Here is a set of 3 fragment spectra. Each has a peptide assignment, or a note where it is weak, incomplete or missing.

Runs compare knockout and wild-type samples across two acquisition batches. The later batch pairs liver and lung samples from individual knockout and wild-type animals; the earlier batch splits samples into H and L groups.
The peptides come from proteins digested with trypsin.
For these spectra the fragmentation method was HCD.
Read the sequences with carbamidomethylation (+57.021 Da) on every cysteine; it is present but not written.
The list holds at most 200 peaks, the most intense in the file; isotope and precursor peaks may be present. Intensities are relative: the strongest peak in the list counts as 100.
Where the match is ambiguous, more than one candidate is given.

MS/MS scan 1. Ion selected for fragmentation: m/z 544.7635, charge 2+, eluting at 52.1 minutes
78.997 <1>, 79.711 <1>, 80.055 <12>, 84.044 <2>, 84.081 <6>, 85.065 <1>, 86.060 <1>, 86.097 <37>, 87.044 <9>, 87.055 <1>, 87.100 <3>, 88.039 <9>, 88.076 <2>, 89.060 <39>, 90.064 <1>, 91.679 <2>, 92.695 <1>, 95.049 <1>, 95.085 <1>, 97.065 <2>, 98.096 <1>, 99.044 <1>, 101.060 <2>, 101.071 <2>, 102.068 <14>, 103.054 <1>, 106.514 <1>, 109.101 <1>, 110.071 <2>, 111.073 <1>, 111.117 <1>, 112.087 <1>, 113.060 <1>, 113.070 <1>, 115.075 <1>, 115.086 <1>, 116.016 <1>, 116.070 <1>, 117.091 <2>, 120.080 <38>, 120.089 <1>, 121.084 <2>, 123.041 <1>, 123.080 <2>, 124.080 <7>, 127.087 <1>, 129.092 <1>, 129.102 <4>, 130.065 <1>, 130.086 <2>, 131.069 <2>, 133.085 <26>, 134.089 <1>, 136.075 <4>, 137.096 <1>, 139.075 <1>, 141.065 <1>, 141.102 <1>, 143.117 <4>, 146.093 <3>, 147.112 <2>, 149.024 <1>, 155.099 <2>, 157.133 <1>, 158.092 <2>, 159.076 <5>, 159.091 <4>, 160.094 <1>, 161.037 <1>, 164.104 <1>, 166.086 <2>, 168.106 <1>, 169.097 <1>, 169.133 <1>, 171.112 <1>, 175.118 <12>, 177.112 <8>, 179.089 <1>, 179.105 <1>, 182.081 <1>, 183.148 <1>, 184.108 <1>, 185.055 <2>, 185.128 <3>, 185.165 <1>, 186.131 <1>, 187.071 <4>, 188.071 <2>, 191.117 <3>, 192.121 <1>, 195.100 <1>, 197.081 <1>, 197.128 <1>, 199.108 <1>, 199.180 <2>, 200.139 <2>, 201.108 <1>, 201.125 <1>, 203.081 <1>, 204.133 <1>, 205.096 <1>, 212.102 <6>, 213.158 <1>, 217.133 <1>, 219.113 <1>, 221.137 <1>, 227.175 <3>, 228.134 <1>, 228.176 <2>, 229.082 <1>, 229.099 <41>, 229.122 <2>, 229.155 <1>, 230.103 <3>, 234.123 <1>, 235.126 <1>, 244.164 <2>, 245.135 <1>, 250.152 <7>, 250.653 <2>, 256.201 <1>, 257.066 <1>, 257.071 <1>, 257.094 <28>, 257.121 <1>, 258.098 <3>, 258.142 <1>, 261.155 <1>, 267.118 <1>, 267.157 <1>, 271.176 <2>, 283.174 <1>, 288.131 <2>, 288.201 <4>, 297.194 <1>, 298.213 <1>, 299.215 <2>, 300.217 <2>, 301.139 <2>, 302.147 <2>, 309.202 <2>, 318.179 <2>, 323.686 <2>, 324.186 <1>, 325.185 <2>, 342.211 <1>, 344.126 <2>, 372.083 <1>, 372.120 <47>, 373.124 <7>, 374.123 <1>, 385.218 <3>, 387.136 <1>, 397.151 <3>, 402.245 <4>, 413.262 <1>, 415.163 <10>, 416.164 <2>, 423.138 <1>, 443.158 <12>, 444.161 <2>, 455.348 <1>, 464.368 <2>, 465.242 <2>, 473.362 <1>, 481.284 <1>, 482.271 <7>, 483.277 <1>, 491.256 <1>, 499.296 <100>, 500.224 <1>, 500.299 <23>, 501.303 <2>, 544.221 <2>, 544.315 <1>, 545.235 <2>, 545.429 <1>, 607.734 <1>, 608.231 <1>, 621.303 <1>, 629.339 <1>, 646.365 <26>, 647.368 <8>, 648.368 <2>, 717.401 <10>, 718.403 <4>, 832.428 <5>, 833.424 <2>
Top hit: none found

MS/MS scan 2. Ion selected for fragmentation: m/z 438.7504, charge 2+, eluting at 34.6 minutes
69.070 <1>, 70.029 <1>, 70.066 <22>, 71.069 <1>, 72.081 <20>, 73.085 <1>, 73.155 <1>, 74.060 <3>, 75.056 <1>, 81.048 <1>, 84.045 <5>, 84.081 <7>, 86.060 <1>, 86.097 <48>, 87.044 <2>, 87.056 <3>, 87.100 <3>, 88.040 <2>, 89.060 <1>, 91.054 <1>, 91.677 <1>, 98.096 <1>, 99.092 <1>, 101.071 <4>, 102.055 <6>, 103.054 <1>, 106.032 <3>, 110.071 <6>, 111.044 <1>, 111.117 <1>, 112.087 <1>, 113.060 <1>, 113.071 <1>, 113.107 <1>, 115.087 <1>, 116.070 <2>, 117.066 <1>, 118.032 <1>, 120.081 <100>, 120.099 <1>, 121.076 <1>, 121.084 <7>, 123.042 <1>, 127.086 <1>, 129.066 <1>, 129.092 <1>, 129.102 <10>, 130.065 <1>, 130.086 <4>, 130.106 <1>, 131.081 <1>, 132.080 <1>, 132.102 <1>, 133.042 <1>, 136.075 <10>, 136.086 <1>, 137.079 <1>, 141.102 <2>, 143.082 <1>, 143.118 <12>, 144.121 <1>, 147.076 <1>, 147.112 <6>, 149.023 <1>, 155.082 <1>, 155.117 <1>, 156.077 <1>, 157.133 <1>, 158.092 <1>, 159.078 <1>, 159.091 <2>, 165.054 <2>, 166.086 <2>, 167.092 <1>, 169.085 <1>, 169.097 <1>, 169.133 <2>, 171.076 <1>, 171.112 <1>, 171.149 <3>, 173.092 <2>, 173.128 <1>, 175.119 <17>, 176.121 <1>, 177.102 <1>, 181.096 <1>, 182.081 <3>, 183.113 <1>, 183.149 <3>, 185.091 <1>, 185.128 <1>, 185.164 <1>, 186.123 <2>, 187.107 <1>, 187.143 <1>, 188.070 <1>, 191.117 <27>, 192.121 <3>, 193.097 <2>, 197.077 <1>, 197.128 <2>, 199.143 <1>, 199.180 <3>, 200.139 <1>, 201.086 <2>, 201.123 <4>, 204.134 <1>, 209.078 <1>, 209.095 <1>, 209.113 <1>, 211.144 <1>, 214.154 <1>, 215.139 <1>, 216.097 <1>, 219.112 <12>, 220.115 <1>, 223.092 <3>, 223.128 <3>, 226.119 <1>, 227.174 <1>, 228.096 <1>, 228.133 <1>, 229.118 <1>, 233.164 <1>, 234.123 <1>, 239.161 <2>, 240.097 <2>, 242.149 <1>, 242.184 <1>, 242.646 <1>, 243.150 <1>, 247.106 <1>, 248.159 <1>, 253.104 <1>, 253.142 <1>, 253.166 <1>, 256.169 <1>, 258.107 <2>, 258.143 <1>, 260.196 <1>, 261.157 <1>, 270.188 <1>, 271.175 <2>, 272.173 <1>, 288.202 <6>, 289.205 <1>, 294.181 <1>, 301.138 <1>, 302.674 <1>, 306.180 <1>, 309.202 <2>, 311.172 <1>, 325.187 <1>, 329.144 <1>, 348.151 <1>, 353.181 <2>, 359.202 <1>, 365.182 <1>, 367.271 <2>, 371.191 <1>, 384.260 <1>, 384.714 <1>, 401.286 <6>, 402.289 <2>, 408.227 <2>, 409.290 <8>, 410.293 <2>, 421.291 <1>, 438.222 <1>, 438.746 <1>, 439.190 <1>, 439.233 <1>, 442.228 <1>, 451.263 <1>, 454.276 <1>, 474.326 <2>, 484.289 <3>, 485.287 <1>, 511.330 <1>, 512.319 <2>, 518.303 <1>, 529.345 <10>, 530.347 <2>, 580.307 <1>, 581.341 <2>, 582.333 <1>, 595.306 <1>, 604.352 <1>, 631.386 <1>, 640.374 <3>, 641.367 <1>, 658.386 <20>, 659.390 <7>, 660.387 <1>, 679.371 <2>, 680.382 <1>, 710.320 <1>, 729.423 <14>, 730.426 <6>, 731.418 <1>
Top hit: FAEQLIR, 95%
Peak assignments: 84.045 immonium E-18, 86.097 immonium L/I, 87.100 immonium L/I M+1, 101.071 immonium Q, 102.055 immonium E, 112.087 immonium R-17, 120.081 immonium F, 121.084 immonium F M+1, 158.092 y1-17, 173.092 internal AE-28, 175.119 y1, 176.121 y1 M+1, 191.117 a2, 192.121 a2 M+1, 199.180 internal LI-28, 201.086 internal AE, 214.154 internal QL-28, 219.112 b2, 220.115 b2 M+1, 227.174 internal LI, 240.097 internal EQ-18, 242.149 internal QL, 258.107 internal EQ, 271.175 y2-17, 288.202 y2, 289.205 y2 M+1, 329.144 internal AEQ, 348.151 b3, 353.181 internal EQL-18, 371.191 internal EQL, 384.260 y3-17, 401.286 y3, 402.289 y3 M+1, 438.746 precursor^2, 442.228 internal AEQL, 511.330 y4-18, 512.319 y4-17, 529.345 y4, 530.347 y4 M+1, 640.374 y5-18, 658.386 y5, 659.390 y5 M+1, 660.387 y5 M+2, 729.423 y6, 730.426 y6 M+1

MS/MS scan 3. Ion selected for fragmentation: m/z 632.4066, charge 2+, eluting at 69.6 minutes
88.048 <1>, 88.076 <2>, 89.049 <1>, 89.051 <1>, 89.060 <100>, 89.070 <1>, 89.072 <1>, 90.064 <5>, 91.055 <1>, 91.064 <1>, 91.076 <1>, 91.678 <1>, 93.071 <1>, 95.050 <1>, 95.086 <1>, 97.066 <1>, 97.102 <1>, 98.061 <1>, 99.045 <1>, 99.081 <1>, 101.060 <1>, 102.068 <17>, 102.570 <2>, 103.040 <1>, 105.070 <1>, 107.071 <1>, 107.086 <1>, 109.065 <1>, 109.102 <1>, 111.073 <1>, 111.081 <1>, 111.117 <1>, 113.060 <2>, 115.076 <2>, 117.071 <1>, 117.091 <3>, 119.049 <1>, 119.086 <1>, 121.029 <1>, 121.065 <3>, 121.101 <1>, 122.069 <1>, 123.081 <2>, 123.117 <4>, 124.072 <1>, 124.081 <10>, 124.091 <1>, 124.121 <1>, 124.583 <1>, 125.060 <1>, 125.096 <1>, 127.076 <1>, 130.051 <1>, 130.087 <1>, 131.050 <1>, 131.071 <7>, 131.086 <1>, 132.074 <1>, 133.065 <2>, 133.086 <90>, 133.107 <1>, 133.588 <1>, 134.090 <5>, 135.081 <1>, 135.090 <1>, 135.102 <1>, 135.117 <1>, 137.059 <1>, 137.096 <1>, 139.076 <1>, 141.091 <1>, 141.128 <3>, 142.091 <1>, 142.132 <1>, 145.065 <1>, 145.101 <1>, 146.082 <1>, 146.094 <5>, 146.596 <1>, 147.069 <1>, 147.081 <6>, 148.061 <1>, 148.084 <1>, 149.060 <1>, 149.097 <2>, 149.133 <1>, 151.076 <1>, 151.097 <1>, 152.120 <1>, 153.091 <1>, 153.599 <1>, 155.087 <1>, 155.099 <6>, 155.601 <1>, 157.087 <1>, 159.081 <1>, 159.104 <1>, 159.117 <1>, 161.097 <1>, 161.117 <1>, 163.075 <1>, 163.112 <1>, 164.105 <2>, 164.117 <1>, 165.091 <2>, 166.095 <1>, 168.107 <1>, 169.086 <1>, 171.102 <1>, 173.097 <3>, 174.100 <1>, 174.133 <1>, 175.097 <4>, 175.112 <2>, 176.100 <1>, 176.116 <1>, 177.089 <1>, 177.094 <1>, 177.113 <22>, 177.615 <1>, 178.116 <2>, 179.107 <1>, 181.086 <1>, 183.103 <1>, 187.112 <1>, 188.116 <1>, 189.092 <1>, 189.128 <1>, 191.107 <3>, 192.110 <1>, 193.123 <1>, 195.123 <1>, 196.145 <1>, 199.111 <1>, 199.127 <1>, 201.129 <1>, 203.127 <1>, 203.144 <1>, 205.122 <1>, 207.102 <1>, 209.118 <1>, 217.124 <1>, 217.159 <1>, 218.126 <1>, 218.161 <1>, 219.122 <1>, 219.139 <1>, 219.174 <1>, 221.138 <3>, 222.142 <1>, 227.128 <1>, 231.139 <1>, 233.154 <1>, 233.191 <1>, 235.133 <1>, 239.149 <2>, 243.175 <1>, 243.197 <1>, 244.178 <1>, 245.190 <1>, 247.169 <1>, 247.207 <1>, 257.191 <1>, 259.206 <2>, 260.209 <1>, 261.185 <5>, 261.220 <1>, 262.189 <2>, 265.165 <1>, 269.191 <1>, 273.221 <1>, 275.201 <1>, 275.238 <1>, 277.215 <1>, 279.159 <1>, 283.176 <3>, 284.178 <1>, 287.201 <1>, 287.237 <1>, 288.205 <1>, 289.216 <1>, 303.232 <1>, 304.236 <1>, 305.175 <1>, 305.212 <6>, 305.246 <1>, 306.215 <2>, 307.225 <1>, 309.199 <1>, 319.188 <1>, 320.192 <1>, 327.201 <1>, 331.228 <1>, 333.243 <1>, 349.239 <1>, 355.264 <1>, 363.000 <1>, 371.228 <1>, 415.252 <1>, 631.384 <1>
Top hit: none found